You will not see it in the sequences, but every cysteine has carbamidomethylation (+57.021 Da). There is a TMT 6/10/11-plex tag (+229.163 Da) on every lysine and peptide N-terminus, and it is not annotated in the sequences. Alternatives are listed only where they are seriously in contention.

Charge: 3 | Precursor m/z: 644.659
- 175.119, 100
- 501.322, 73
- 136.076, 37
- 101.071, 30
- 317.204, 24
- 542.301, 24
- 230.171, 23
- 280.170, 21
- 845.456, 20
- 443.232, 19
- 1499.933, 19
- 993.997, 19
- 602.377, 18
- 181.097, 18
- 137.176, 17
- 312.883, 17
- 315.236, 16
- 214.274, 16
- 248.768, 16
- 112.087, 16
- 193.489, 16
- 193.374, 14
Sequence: SLATQDSDNPDLRDR 0.99
Mods: only the fixed ones; Monoisotopic mass: 1930.9547 Da; Intensity explained: 64%; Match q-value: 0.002; Neutral mass: 1930.955 Da; Specificity: one end was not made by the enzyme; Residues whose order the peaks leave open: L2-A3, Q5-D6, S7-D8, N9-D11, L12-D14
Ion assignments: 101.071: imm. Q; 112.087: imm. R-NH3; 175.119: y1; 230.171: whole tag; 280.170: y4++; 317.204: b1; 443.232: y7++; 501.322: b3; 542.301: y4-NH3; 602.377: b4; 845.456: b6

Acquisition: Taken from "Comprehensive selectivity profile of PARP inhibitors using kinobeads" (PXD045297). This one is from Homo sapiens. Lysate mix (HEK293, K-562, placenta, HepG2) incubated with kinobeads and inhibitor dose series (30 uM start, 5-fold dilution); TMT labelled, no offline fractionation, Orbitrap LC-MS/MS. Conditions of this sample: material: lysate mix of HEK293, K-562, HepG2 cells and placenta; method: kinobeads pull-down, TMT labelled. The protein sample was treated with trypsin for digestion.